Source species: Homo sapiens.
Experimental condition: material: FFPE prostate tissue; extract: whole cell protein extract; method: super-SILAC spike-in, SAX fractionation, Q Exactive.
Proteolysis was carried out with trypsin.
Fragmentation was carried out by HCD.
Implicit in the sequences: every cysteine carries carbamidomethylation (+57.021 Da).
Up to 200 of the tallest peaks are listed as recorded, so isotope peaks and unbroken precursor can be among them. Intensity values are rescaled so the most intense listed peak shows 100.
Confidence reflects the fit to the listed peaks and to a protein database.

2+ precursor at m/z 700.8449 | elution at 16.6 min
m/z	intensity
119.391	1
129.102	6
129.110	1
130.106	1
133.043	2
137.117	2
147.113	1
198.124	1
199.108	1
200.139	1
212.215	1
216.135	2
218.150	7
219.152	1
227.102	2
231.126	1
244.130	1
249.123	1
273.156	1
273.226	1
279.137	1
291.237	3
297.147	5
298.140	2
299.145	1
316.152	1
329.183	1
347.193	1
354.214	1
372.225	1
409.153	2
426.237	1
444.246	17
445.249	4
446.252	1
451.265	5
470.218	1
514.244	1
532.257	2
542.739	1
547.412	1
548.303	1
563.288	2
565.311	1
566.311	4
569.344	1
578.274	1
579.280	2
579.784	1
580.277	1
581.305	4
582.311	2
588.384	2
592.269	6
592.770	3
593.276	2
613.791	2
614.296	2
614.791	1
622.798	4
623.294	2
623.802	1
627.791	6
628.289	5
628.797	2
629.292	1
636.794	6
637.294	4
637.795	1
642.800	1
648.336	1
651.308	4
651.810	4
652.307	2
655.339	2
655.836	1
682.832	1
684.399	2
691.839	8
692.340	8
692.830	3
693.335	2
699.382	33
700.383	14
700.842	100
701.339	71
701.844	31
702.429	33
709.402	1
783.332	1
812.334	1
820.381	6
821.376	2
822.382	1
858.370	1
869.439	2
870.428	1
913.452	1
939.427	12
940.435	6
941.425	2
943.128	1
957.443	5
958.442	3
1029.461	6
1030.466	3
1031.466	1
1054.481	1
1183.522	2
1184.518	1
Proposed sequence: VGSKCCKHPEAK (99%)
Elemental formula: C57H97N19O18S2 | Precursor error: +3.7 ppm | Taxon: Homo sapiens | Order taken from the database: none
What each peak is: a2 = 129.102, a2 isotope = 130.106, imm C(cam) = 133.043, y1 = 147.113, internal PE-CO = 199.108, y2-H2O = 200.139, a3 = 216.135, y2 = 218.150, y2 isotope = 219.152, internal PE = 227.102, b3 = 244.130, internal GSK = 273.156, internal PEA = 298.140, internal PEA isotope = 299.145, y3-H2O = 329.183, y3 = 347.193, b4-H2O = 354.214, b4 = 372.225, y4-H2O = 426.237, y4 = 444.246, y4 isotope = 445.249, y4 2nd isotope = 446.252, b8-H2O 2+ = 470.218, b5-H2O = 514.244, b5 = 532.257, y5-H2O = 563.288, y9 2+ = 579.280, y9 2+ isotope = 579.784, y5 = 581.305, y5 isotope = 582.311, b10 2+ = 592.269, b10 2+ isotope = 592.770, b10 2+ 2nd isotope = 593.276, y10-H2O 2+ = 613.791, y10-H2O 2+ isotope = 614.296, y10 2+ = 622.798, y10 2+ isotope = 623.294, b11 2+ = 627.791, b11 2+ isotope = 628.289, b11 2+ 2nd isotope = 628.797, y11-NH3 2+ = 642.800, y11 2+ = 651.308, y11 2+ isotope = 651.810, y11 2+ 2nd isotope = 652.307, parent-H2O 2+ = 691.839, parent-H2O 2+ isotope = 692.340, parent 2+ = 700.842, parent 2+ isotope = 701.339, parent 2+ 2nd isotope = 701.844, y6 = 709.402, b7 = 820.381, y7 = 869.439, b8-H2O = 939.427, b8-H2O isotope = 940.435, b8 = 957.443, b8 isotope = 958.442, y8 = 1029.461, y8 isotope = 1030.466, y8 2nd isotope = 1031.466, b10 = 1183.522, b10 isotope = 1184.518